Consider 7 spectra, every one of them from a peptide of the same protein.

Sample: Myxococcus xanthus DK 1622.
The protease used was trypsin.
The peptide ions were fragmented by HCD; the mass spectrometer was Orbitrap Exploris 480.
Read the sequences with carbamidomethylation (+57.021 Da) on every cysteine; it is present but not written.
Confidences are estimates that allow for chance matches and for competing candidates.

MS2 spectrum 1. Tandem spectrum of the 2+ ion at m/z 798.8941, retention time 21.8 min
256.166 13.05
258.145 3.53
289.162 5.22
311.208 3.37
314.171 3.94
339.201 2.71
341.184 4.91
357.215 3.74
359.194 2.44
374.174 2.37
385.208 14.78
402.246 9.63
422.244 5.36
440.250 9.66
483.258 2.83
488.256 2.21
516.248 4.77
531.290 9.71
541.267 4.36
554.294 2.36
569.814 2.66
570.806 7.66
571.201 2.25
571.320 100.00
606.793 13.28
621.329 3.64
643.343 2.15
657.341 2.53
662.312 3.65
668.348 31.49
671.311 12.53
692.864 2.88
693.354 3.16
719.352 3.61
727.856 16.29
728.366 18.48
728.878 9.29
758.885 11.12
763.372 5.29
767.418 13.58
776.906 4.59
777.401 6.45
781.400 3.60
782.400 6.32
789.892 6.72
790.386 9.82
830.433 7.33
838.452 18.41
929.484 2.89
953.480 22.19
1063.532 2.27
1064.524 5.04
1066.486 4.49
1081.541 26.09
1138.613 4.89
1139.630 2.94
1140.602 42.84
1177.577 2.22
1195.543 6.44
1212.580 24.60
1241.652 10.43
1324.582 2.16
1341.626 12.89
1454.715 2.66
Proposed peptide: AALEMQDAVHELNR, probability 0.99
Matched peaks: 256.166 b(3); 289.162 y(2); 314.171 internal-ALE; 357.215 a(4); 374.174 internal-LEM; 385.208 b(4); 402.246 y(3); 488.256 a(5); 516.248 b(5); 531.290 y(4); 606.793 y(10)++; 662.312 y(11)-H2O++; 668.348 y(5); 671.311 y(11)++; 727.856 y(12)++; 763.372 y(13)++; 767.418 y(6); 789.892 parent-H2O++; 790.386 parent-NH3++; 838.452 y(7); 953.480 y(8); 1063.532 y(9)-H2O; 1081.541 y(9); 1195.543 b(11); 1212.580 y(10); 1341.626 y(11); 1454.715 y(12)

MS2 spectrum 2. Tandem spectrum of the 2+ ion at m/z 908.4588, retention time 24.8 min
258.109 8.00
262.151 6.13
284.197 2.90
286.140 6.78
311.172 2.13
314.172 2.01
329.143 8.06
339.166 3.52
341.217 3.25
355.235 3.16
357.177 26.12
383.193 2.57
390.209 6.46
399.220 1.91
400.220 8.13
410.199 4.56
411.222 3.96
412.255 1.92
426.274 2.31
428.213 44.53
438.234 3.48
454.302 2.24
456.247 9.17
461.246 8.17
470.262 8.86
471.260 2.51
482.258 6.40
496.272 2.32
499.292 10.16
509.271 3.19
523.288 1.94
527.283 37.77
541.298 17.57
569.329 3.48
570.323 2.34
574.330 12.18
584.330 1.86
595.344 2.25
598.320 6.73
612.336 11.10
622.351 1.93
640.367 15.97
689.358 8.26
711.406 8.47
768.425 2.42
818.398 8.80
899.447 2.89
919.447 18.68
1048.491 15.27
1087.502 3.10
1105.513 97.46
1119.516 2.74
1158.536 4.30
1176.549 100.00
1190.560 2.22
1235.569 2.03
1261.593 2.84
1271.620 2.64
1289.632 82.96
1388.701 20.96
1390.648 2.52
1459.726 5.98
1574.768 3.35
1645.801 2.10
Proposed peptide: AVADAVIAGETEDLAQSR, probability 0.99
Matched peaks: 258.109 internal-ADA; 262.151 y(2); 284.197 internal-AVI; 286.140 internal-VAD; 339.166 b(4)-H2O; 341.217 internal-VIAG; 355.235 internal-AVIA; 357.177 b(4); 390.209 y(3); 399.220 internal-DAVI; 400.220 a(5); 410.199 b(5)-H2O; 428.213 b(5); 461.246 y(4); 509.271 b(6)-H2O; 527.283 b(6); 574.330 y(5); 622.351 b(7)-H2O; 640.367 b(7); 689.358 y(6); 711.406 b(8); 768.425 b(9); 818.398 y(7); 899.447 parent-H2O++; 919.447 y(8); 1048.491 y(9); 1087.502 y(10)-H2O; 1105.513 y(10); 1158.536 y(11)-H2O; 1176.549 y(11); 1271.620 y(12)-H2O; 1289.632 y(12); 1388.701 y(13); 1459.726 y(14); 1574.768 y(15); 1645.801 y(16)

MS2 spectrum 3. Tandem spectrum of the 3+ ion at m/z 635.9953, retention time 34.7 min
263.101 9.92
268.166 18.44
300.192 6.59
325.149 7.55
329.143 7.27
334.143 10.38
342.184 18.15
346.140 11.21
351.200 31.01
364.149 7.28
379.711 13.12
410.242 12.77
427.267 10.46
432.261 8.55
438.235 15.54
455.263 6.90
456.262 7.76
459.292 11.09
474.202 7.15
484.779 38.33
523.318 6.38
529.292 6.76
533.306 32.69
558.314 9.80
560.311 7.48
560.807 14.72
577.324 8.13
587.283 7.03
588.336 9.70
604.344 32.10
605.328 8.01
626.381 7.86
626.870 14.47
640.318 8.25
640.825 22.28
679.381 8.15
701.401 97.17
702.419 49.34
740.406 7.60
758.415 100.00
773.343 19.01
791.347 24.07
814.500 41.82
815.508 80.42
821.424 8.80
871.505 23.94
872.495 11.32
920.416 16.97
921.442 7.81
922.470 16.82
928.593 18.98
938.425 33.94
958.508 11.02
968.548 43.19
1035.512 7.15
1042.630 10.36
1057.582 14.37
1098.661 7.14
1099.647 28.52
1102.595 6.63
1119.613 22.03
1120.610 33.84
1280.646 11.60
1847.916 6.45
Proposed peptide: FADGTLGEFPLGPATSLGR, probability 0.99
Matched peaks: 268.166 internal-PLG; 334.143 b(3); 351.200 y(7)++; 379.711 y(8)++; 432.261 y(4); 474.202 b(5)-H2O; 484.779 y(10)++; 533.306 y(5); 558.314 y(11)++; 587.283 b(6)-H2O; 604.344 y(6); 701.401 y(7); 740.406 y(8)-H2O; 758.415 y(8); 773.343 b(8)-H2O; 791.347 b(8); 871.505 y(9); 920.416 b(9)-H2O; 938.425 b(9); 968.548 y(10)
Apparently also in the isolation window: GLGNILLEQALK, charge 2, m/z 634.88; its peaks: 455.263 b(5); 459.292 y(4); 588.336 y(5); 814.500 y(7)

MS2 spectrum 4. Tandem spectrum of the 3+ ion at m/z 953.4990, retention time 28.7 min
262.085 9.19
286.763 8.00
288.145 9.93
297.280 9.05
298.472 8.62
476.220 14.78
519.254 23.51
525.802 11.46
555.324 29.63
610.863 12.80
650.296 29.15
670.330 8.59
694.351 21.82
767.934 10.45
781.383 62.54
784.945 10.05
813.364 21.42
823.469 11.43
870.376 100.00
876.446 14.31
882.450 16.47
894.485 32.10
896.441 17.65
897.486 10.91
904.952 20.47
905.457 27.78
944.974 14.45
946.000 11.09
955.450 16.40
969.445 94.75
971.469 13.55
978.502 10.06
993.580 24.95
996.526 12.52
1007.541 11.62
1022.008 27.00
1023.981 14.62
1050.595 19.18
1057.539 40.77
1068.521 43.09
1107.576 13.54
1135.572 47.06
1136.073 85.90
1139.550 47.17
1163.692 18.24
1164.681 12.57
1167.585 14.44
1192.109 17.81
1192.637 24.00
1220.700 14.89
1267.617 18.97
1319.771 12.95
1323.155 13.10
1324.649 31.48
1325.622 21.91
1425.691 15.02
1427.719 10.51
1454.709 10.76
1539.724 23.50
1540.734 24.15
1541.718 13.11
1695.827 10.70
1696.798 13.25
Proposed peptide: VAAGKQPIEVGIGVNTGQAVVGYMGSAER, probability 0.99
Matched peaks: 476.220 y(9)-H2O++; 519.254 y(5); 525.802 b(11)++; 555.324 b(6); 610.863 b(13)++; 650.296 y(6); 767.934 b(16)++; 813.364 y(7); 870.376 y(8); 896.441 y(18)-NH3++; 904.952 y(18)++; 905.457 y(18)++ isotope; 969.445 y(9); 993.580 b(10); 1050.595 b(11); 1068.521 y(10); 1139.550 y(11); 1163.692 b(12); 1220.700 b(13); 1267.617 y(12); 1319.771 b(14); 1324.649 y(13); 1425.691 y(14); 1539.724 y(15); 1540.734 y(15) isotope; 1695.827 y(17)

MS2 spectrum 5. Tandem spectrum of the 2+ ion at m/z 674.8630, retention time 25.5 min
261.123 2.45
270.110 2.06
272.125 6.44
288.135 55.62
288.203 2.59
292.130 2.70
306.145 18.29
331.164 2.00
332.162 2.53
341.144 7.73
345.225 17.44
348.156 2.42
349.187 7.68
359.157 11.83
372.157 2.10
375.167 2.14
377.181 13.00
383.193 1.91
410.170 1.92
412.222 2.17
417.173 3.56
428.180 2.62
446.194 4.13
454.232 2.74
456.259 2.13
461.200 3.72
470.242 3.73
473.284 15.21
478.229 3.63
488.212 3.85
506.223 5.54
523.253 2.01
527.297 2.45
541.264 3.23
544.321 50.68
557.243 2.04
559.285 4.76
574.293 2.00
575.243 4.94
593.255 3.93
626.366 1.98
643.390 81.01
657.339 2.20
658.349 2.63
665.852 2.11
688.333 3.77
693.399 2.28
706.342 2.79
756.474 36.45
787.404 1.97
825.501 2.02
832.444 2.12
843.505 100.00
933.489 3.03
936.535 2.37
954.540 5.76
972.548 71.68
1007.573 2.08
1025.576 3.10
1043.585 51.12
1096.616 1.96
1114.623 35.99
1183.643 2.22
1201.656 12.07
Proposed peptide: FSAAESIVAQGIR, probability 0.99
Matched peaks: 272.125 internal-AAE; 288.135 b(3)-H2O; 288.203 y(2); 306.145 b(3); 345.225 y(3); 349.187 a(4); 359.157 internal-SAAE; 377.181 b(4); 456.259 y(4)-NH3; 473.284 y(4); 478.229 a(5); 488.212 b(5)-H2O; 506.223 b(5); 527.297 y(5)-NH3; 544.321 y(5); 575.243 b(6)-H2O; 593.255 b(6); 626.366 y(6)-NH3; 643.390 y(6); 688.333 b(7)-H2O; 706.342 b(7); 756.474 y(7); 787.404 b(8)-H2O; 825.501 y(8)-H2O; 843.505 y(8); 954.540 y(9)-H2O; 972.548 y(9); 1025.576 y(10)-H2O; 1043.585 y(10); 1096.616 y(11)-H2O; 1114.623 y(11); 1183.643 y(12)-H2O; 1201.656 y(12)

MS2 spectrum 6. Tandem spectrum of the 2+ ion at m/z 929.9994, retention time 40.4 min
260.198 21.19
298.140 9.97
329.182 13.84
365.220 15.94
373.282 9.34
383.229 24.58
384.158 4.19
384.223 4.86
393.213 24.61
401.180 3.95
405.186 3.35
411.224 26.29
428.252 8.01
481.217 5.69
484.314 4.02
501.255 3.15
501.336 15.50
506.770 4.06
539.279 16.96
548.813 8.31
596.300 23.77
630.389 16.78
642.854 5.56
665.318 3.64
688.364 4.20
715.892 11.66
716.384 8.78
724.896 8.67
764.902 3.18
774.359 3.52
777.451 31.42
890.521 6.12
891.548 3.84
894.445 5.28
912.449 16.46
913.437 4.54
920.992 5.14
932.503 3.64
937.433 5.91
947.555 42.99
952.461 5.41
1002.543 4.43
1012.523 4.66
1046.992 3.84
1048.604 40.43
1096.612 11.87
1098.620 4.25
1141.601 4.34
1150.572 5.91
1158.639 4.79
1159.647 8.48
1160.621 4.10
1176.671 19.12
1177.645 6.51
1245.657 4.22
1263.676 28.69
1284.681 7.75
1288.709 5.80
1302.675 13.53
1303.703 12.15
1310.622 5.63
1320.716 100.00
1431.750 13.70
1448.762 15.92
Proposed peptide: [Gln->pyro-Glu]-QVSLQGSQTGLFEQILK, probability 0.99
Matched peaks: 260.198 y(2); 298.140 b(3); 329.182 internal-SLQ; 373.282 y(3); 383.229 a(4); 393.213 b(4)-H2O; 401.180 internal-QGSQ; 411.224 b(4); 428.252 internal-VSLQ; 484.314 y(4)-NH3; 501.336 y(4); 539.279 b(5); 596.300 b(6); 630.389 y(5); 665.318 b(7)-H2O; 715.892 y(13)-H2O++; 716.384 y(13)-NH3++; 724.896 y(13)++; 777.451 y(6); 890.521 y(7); 894.445 b(9)-H2O; 912.449 b(9); 920.992 parent-H2O++; 947.555 y(8); 1048.604 y(9); 1158.639 y(10)-H2O; 1159.647 y(10)-NH3; 1176.671 y(10); 1263.676 y(11); 1303.703 y(12)-NH3; 1320.716 y(12); 1431.750 y(13)-NH3; 1448.762 y(13)

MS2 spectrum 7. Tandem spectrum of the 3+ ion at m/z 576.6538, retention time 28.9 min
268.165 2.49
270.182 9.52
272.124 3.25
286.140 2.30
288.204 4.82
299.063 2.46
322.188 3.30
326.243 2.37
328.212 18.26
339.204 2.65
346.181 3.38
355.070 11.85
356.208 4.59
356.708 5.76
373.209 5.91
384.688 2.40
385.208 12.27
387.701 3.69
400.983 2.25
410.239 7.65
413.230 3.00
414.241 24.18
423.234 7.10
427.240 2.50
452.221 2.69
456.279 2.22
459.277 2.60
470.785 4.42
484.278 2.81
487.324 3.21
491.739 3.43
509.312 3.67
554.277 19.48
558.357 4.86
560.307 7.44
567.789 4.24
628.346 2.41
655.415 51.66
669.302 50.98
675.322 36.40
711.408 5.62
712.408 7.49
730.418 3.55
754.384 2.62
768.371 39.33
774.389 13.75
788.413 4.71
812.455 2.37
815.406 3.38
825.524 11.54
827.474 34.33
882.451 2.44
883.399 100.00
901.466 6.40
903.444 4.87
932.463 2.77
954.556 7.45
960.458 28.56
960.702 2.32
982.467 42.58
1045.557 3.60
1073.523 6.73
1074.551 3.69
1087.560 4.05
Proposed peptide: RAGAGFDVEGLPALQVK, probability 0.99
Matched peaks: 268.165 internal-GLP; 286.140 internal-VEG; 328.212 y(6)++; 339.204 internal-GLPA; 356.208 b(4); 387.701 b(8)++; 410.239 internal-PALQ; 413.230 b(5); 452.221 b(9)++; 487.324 y(4); 509.312 internal-PALQV; 558.357 y(5); 655.415 y(6); 675.322 b(7); 774.389 b(8); 825.524 y(8); 903.444 b(9); 932.463 a(10); 954.556 y(9); 960.458 b(10); 1073.523 b(11)

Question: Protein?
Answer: Adenylate cyclase (MXAN_3956, Q1D5D7).

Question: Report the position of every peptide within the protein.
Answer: FADGTLGEFPLGPATSLGR (47-65), QVSLQGSQTGLFEQILK (198-214), FSAAESIVAQGIR (279-291), AVADAVIAGETEDLAQSR (364-381), AALEMQDAVHELNR (457-470), VAAGKQPIEVGIGVNTGQAVVGYMGSAER (473-501), RAGAGFDVEGLPALQVK (535-551).

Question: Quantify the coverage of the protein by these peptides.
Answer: Together they cover 127 out of 577 residues (22%).